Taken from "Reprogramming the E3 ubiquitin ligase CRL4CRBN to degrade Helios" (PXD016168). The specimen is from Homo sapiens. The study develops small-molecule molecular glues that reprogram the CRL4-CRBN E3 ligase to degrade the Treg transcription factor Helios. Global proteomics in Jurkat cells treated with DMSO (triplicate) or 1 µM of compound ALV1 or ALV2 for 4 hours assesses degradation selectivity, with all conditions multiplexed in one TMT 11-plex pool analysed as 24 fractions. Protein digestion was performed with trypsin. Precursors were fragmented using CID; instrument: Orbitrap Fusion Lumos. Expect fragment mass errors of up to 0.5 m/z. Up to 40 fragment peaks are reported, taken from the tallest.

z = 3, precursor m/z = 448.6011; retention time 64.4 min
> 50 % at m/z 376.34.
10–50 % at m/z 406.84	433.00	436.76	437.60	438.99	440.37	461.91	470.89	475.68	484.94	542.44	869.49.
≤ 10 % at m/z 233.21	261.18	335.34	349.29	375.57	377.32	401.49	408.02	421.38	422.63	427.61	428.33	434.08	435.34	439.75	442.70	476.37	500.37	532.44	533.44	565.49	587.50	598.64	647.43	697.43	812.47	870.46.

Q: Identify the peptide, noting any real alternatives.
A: FLSHLVDGVK[TMT6plex] - 99%

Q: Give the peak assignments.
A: y1 (376.34) | y3 (532.44) | y4 (647.43) | y8++ (542.44) | b2 (261.18) | b6 (697.43) | b6++ (349.29) | b7 (812.47) | b7++ (406.84) | b8 (869.49) | b8++ (435.34) | b9++ (484.94) | b9-H2O++ (475.68) | a2 (233.21) | y1 M+1 (377.32) | b8 M+1 (870.46)

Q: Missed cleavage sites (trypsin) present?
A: The peptide contains none.

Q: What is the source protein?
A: Exportin-7 (XPO7, Q9UIA9), residues 303 to 312.

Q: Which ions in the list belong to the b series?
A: b2, b6, b7, b8 and b9.

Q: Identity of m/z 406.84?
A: At m/z 406.84: b7++, corresponding to the first 7 residues (FLSHLVD), charge 2+.